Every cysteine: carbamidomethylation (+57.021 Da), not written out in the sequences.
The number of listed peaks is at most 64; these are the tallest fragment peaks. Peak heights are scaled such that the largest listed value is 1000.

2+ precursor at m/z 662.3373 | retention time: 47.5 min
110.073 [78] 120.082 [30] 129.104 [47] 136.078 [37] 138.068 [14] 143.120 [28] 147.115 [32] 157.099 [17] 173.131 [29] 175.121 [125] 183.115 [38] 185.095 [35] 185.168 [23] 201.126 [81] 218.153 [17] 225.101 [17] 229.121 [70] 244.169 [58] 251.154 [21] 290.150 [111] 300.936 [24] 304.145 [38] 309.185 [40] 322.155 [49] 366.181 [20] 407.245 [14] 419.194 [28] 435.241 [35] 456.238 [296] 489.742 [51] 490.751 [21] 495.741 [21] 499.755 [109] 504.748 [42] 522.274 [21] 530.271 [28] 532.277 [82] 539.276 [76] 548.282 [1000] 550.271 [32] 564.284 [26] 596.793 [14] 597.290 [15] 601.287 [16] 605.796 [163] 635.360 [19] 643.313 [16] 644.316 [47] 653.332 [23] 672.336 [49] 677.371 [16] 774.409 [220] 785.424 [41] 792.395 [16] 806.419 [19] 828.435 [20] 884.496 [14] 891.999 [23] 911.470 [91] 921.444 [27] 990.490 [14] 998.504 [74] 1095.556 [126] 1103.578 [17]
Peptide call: IDPSHLELEDR - 0.99
Elemental formula: C56H90N16O21; Mass error: +10.1 ppm; Backbone bonds with an ion: 9 of 10; Protein: Small ribosomal subunit protein uS5 (rpsE, A0AAW9JV27); Residues: 4-14; Taxon: Carnobacterium maltaromaticum
Labelled peaks:
110.073 [78](imm H) 120.082 [30](?) 129.104 [47](?) 136.078 [37](?) 138.068 [14](?) 143.120 [28](?) 147.115 [32](?) 157.099 [17](int(PS-CO)) 173.131 [29](?) 175.121 [125](y1) 183.115 [38](?) 185.095 [35](int(PS)) 185.168 [23](?) 201.126 [81](a2) 218.153 [17](?) 225.101 [17](int(SH)) 229.121 [70](b2) 244.169 [58](?) 251.154 [21](int(HL)) 290.150 [111](y2) 300.936 [24](?) 304.145 [38](int(PSH-H2O)) 309.185 [40](?) 322.155 [49](int(PSH)) 366.181 [20](?) 407.245 [14](?) 419.194 [28](y3) 435.241 [35](int(PSHL)) 456.238 [296](y7^2) 489.742 [51](?) 490.751 [21](y8-H2O^2) 495.741 [21](?) 499.755 [109](y8^2) 504.748 [42](?) 522.274 [21](a5) 530.271 [28](?) 532.277 [82](y4) 539.276 [76](y9-H2O^2) 548.282 [1000](y9^2) 550.271 [32](b5) 564.284 [26](int(PSHLE)) 596.793 [14](y10-H2O^2) 597.290 [15](y10-H2O^2 13C) 601.287 [16](?) 605.796 [163](y10^2) 635.360 [19](?) 643.313 [16](y5-H2O) 644.316 [47](?) 653.332 [23](precursor-H2O^2) 672.336 [49](?) 677.371 [16](int(PSHLEL)) 774.409 [220](y6) 785.424 [41](?) 792.395 [16](b7) 806.419 [19](?) 828.435 [20](?) 884.496 [14](?) 891.999 [23](?) 911.470 [91](y7) 921.444 [27](?) 990.490 [14](?) 998.504 [74](y8) 1095.556 [126](y9) 1103.578 [17](?)

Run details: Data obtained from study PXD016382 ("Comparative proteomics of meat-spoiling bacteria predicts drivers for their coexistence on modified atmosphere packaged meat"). The proteins underwent trypsin digestion. The measurements used Q Exactive HF-X as the mass spectrometer and HCD for fragmentation.